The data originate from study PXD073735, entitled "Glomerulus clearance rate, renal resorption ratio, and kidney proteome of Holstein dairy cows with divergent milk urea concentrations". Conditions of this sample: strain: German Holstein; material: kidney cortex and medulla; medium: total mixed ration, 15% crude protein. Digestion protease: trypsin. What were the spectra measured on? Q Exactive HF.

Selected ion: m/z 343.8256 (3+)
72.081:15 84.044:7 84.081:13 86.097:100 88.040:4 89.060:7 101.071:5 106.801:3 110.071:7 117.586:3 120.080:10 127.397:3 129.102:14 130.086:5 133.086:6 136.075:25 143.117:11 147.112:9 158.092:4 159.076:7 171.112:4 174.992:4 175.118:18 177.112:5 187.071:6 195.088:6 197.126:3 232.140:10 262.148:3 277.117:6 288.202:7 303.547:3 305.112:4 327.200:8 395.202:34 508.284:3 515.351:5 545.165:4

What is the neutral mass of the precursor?
With 1.00728 as the proton mass, (m/z − 1.00728) × 3 = 1028.455 Da.

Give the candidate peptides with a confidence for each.
1) DADGYIYGR, 0.98

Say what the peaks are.
  86.097 Imm-L/I
  88.040 a1
  136.075 Imm-Y
  158.092 y1-NH3
  159.076 a2
  175.118 y1
  187.071 b2
  232.140 y2
  395.202 y3
  508.284 y4

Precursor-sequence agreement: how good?
Calculated m/z 343.8261 implies an error of -1.3 ppm.

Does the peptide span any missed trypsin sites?
None.